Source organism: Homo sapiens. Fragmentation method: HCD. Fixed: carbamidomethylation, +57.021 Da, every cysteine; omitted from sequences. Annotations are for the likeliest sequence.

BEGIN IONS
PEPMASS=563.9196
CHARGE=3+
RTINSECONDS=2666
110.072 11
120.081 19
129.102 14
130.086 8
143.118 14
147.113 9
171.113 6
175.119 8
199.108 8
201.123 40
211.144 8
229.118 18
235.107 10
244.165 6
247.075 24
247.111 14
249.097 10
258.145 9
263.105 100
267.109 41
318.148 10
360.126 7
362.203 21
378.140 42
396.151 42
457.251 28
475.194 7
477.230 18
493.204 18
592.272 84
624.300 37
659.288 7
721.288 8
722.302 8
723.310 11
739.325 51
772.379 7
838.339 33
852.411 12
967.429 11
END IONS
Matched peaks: 147.113 = y1 +K, 362.203 = y3 +SQ, 477.230 = y4 +D, 624.300 = y5 +F, 739.325 = y6 +D, 852.411 = y7 +L, 967.429 = y8 +D, 267.109 = b2 +HE, 396.151 = b3 +E, 493.204 = b4 +P, 592.272 = b5 +V, 723.310 = b6 +M, 838.339 = b7 +D, 129.102 = y1-H2O, 130.086 = y1-NH3, 258.145 = y2-NH3, 722.302 = y6-NH3, 249.097 = b2-H2O, 378.140 = b3-H2O, 475.194 = b4-H2O, 201.123 = int(DL-CO), 229.118 = int(DL), 247.075 = int(MD), 110.072 = imm(H), 120.081 = imm(F)
Plausible peptides:
#1 HEEPVMDLDFDSQK | 99%
Calculated mass: 1688.7352 Da
Mass error: +1.0 ppm
Share of listed intensity explained: 71%
Backbone bonds with an ion: 11 of 13
Taxon: Homo sapiens
Observed mass: 1688.737 Da